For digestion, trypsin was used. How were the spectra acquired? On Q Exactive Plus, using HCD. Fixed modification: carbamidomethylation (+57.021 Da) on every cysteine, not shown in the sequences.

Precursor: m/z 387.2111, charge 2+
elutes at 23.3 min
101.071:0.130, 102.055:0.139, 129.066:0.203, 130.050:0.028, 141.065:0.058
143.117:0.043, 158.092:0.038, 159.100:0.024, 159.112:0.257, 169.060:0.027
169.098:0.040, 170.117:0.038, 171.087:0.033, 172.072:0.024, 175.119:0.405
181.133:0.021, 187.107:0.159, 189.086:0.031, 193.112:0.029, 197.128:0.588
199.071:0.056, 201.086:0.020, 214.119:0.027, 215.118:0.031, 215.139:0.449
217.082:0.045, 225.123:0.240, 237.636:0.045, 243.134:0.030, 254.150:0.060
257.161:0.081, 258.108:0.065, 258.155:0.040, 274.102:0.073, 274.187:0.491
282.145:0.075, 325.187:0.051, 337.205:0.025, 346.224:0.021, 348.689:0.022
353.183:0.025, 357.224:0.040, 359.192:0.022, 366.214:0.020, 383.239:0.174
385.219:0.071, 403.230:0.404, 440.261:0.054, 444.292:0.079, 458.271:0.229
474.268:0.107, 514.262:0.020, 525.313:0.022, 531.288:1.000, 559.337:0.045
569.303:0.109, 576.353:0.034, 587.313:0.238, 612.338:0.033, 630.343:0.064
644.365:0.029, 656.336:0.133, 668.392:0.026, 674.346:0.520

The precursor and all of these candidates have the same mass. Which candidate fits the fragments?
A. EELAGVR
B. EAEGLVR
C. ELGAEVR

Option C: ELGAEVR. Count the b and y ions that match: 3 for A, 5 for B and 7 for C.

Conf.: secure
Peak annotations: 101.071 internal-GA-CO, 102.055 a1, 129.066 internal-GA, 158.092 y1-NH3, 175.119 y1, 201.086 internal-AE, 215.139 a2, 225.123 b2-H2O, 237.636 y4++, 243.134 b2, 257.161 y2-NH3, 258.108 internal-GAE, 274.187 y2, 282.145 b3-H2O, 353.183 b4-H2O, 385.219 y3-H2O, 403.230 y3, 474.268 y4, 514.262 y5-NH3, 531.288 y5